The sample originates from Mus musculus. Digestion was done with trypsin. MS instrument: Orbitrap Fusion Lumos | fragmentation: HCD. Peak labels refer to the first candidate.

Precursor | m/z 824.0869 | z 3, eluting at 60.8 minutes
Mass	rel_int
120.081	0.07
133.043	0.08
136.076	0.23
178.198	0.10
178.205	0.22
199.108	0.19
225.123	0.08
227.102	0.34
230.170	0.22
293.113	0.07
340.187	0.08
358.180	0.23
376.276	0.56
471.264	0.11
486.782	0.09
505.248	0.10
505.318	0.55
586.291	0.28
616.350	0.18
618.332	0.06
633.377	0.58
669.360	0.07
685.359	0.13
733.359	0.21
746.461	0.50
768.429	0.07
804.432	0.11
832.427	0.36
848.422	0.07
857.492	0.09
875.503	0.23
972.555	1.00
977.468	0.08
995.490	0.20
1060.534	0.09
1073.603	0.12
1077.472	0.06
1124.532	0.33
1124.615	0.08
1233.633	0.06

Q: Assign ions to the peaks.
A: y1 +K[TMT6plex] at 376.276 | y2 +E at 505.318 | y3 +Q at 633.377 | y4 +L at 746.461 | y5 +E at 875.503 | y6 +P at 972.555 | y6^2 at 486.782 | y7 +T at 1073.603 | y8 +C[Carbamidomethyl] at 1233.633 | b4 at 505.248 | b5 +L at 618.332 | b6 +D at 733.359 | b7 +V at 832.427 | b8 +Y at 995.490 | b9 +E at 1124.532 | y3-NH3 at 616.350 | y5-H2O at 857.492 | b6-CH4SO at 669.360 | b7-CH4SO at 768.429 | b9-CH4SO at 1060.534 | a7 at 804.432 | int(TP) at 199.108 | int(PE) at 227.102 | int(YE) at 293.113 | int(PEL) at 340.187 | int(PLM[Oxidation]) at 358.180 | int(PLM[Oxidation]L) at 471.264 | int(PLM[Oxidation]LD) at 586.291 | int(PLM[Oxidation]LDV) at 685.359 | F immonium at 120.081 | C(cam) immonium at 133.043 | Y immonium at 136.076 | cleaved tag at 230.170

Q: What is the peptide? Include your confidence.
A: FPLM[Oxidation]LDVYELC[Carbamidomethyl]TPELQEK[TMT6plex]
Confidence: 98%

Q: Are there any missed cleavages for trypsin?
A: No, none.

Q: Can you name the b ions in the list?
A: b4, b5, b6, b7, b8 and b9.

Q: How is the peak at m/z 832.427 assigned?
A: The peak at m/z 832.427 is b7: the first 7 residues (FPLMLDV), charge 1+.

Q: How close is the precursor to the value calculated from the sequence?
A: Theory gives m/z 824.0864; the error is then +0.6 ppm.